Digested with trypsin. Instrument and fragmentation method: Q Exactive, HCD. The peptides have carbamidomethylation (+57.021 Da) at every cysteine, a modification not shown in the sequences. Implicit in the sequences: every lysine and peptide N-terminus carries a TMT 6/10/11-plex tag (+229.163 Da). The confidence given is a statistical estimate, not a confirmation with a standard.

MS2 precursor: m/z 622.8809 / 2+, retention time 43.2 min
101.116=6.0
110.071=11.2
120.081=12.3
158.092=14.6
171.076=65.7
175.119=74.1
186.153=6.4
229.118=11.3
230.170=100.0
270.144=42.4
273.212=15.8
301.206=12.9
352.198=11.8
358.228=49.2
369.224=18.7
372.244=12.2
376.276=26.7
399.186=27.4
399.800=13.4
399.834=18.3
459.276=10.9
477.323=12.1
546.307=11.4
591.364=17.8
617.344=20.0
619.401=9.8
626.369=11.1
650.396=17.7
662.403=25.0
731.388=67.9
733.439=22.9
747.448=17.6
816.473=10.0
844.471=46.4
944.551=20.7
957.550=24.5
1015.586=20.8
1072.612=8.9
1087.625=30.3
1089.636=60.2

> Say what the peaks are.
175.119 y1+, 944.551 y9+, 301.206 b1+, 372.244 b2+, 459.276 b3+, 546.307 b4+, 617.344 b5+, 731.388 b6+, 844.471 b7+, 957.550 b8+, 158.092 y1-NH3+, 273.212 a1+, 816.473 a7+, 230.170 cleaved tag

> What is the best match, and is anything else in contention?
AASSANLLLR [0.99]

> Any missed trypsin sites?
Count: 0.